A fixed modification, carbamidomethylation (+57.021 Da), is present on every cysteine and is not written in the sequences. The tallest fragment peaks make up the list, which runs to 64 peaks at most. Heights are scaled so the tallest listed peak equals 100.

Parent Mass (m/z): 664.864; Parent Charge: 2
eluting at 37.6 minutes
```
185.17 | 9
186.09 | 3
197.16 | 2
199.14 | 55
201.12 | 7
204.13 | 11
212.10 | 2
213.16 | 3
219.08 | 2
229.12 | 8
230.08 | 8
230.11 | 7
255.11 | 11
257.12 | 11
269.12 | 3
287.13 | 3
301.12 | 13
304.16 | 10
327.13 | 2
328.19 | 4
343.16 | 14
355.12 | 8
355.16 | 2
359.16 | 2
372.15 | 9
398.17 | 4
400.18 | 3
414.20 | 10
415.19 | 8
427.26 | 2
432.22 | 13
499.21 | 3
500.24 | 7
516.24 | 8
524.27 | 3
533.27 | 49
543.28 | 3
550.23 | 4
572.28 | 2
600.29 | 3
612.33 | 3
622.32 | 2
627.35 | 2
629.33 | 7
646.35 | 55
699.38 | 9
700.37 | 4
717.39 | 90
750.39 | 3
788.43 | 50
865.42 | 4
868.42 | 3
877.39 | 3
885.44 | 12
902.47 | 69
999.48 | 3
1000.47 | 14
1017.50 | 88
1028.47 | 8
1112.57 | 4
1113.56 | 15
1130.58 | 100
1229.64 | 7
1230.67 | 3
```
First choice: VVLDNAALTQER - confident, 99%
Elemental formula: C56H97N17O20 | Theoretical neutral mass: 1327.7096 Da | Bonds covered: 10 of 11 | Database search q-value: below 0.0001 | Organism: Leishmania mexicana | Neutral mass: 1327.713 Da | Residues whose order the peaks leave open: E11-R12
Peaks accounted for: 1130.58: y10 | 717.39: y6 | 1017.50: y9 | 902.47: y8 | 199.14: b2 | 646.35: y5 | 788.43: y7 | 533.27: y4 | 1113.56: y10-NH3 | 1000.47: y9-NH3 | 343.16: internal LDN | 301.12: internal DNA | 432.22: y3 | 885.44: y8-NH3 | 257.12: internal NAA | 414.20: internal LDNA | 304.16: y2 | 185.17: internal VL-CO | 699.38: y6-H2O | 372.15: internal DNAA | 516.24: y4-NH3 | 415.19: y3-NH3 | 230.08: internal DN | 229.12: internal LD | 230.11: internal TQ | 1229.64: y11 | 500.24: y9-H2O++ | 201.12: internal LD-CO | 1112.57: y10-H2O | 328.19: internal VLD | 186.09: internal NA | 213.16: internal VL | 287.13: y2-NH3 | 612.33: b6 | 524.27: b5-NH3 | 999.48: y9-H2O | 359.16: internal TQE | 427.26: b4 | 212.10: internal TQ-H2O

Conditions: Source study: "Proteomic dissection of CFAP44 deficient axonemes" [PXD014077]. This one is from Leishmania mexicana MHOM/GT/2001/U1103. Conditions of this sample: strain: MHOM/GT/2001/U1103 Cas9 T7; material: flagellar skeletons (axonemes) of promastigotes; genotype: parental (Cas9 T7); extract: detergent- and salt-insoluble flagellar skeleton fraction. Digestion of the proteins employed trypsin. The mass spectrometer used was Q Exactive, with HCD as the fragmentation method.